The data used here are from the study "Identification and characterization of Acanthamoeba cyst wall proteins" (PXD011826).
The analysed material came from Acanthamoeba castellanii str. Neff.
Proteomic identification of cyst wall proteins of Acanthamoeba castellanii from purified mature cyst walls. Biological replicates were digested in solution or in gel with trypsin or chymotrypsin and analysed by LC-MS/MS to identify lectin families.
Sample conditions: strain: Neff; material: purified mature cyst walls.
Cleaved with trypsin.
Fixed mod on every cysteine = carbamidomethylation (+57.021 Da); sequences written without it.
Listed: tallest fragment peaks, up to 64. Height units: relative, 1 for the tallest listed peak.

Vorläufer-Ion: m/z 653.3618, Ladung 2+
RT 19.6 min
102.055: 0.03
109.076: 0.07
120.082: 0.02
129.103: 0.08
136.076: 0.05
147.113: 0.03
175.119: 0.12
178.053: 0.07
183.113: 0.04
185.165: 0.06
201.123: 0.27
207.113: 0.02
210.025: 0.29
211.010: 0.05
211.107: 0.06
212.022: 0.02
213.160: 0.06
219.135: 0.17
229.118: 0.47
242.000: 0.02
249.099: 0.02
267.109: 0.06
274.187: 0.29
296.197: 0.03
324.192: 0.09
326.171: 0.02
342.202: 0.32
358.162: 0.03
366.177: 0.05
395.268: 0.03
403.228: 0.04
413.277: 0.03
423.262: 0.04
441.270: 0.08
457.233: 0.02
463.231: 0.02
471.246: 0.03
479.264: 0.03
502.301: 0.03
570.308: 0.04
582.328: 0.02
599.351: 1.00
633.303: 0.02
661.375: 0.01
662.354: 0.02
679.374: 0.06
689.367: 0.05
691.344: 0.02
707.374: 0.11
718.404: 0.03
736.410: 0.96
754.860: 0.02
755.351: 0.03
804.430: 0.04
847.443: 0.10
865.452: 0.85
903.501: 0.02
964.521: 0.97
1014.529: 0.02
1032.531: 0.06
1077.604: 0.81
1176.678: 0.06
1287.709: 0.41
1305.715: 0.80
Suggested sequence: EVIVEHPVEVR [0.70]; alternatively EVLVEHPVEVR [0.25]
Precursor neutral mass: 1304.709 Da
Fragment matches under the best match: a1+ at 102.055, y1+ at 175.119, VI-CO internal at 185.165, a2+ at 201.123, b2-H2O+ at 211.107, VI internal at 213.160, b2+ at 229.118, EH-H2O internal at 249.099, EH internal at 267.109, y2+ at 274.187, b3-H2O+ at 324.192, PVE internal at 326.171, b3+ at 342.202, VEH internal at 366.177, y3+ at 403.228, a4+ at 413.277, b4-H2O+ at 423.262, b4+ at 441.270, VEHP internal at 463.231, IVEH internal at 479.264, y4+ at 502.301, b5+ at 570.308, y5-NH3+ at 582.328, y5+ at 599.351, a6+ at 679.374, b6-H2O+ at 689.367, b6+ at 707.374, y6-H2O+ at 718.404, y6+ at 736.410, b7+ at 804.430, y7-H2O+ at 847.443, y7+ at 865.452, b8+ at 903.501, y8+ at 964.521, b9-H2O+ at 1014.529, b9+ at 1032.531, y9+ at 1077.604, y10+ at 1176.678, precursor+ at 1305.715